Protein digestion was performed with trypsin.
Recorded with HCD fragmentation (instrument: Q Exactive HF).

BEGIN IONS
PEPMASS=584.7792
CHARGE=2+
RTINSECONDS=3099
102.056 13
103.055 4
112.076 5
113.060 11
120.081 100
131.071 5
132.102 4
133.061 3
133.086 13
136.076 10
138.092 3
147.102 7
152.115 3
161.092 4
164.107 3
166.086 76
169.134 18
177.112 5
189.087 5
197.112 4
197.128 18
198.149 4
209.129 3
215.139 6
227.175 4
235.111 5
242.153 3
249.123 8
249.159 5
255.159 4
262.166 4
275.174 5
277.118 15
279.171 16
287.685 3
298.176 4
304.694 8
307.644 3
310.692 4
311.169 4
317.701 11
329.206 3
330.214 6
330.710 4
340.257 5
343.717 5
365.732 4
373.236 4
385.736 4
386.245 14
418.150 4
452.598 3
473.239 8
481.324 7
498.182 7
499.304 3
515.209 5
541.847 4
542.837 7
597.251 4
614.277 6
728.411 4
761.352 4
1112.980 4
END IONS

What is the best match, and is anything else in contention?
  TSDNPVFELF (confidence 99%)

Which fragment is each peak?
166.09 [y1], 279.17 [y2], 189.09 [b2], 515.21 [b5], 614.28 [b6], 761.35 [b7], 498.18 [b5-NH3], 597.25 [b6-NH3], 161.09 [a2], 169.13 [int. PV-CO], 197.13 [int. PV], 249.12 [int. FE-CO], 277.12 [int. FE], 311.17 [int. NPV], 473.24 [int. PVFE], 102.06 [immonium E], 120.08 [immonium F]

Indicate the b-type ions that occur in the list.
b2, b5, b6 and b7.

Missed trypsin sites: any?
The peptide contains none.

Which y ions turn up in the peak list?
y1 and y2.